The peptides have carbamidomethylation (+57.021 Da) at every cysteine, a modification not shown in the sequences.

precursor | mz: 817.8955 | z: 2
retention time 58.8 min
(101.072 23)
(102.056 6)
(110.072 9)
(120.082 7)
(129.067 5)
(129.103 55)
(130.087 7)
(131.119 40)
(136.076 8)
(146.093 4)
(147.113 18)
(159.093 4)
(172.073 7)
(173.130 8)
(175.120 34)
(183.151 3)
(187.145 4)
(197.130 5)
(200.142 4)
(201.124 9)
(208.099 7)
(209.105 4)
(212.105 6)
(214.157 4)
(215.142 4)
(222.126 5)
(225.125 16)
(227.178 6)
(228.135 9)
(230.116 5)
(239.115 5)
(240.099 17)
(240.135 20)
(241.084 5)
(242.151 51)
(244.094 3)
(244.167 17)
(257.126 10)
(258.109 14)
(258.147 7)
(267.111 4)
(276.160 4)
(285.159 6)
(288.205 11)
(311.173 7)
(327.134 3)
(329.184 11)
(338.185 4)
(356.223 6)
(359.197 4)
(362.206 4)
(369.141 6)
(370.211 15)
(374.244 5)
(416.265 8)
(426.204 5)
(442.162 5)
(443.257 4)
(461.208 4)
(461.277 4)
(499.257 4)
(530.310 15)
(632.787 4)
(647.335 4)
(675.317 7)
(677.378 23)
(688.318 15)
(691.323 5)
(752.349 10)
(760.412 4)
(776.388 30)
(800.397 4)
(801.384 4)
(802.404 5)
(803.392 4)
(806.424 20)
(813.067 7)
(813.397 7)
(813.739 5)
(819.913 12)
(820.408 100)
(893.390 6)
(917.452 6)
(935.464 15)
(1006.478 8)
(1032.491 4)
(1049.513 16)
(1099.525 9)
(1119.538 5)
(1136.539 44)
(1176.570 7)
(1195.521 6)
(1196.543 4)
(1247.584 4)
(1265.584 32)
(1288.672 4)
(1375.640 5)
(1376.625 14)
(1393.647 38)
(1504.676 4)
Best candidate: LQQESNEEFNQLR (99%)
Modified residues: none
Error: +4.2 ppm
Intensity explained: 40%
Ions assigned:
y1	175.120
y2	288.205
y3	416.265
y4	530.310
y5	677.378
y6	806.424
y7	935.464
y8	1049.513
y9	1136.539
y10	1265.584
y11	1393.647
b2	242.151
b3	370.211
b4	499.257
y7-H2O	917.452
y8-NH3	1032.491
y10-H2O	1247.584
y11-H2O	1375.640
y11-NH3	1376.625
y11-H2O(2+)	688.318
y12-NH3	1504.676
y12-H2O(2+)	752.349
b2-NH3	225.125
a2	214.157
Q immonium	101.072
E immonium	102.056
F immonium	120.082

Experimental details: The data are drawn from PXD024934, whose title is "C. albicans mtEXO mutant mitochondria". Origin (species): Candida albicans. Recorded for this sample: material: isolated mitochondria; extract: FASP trypsin digest. Proteins were subjected to digestion with trypsin. Measured on LTQ Orbitrap Elite (HCD).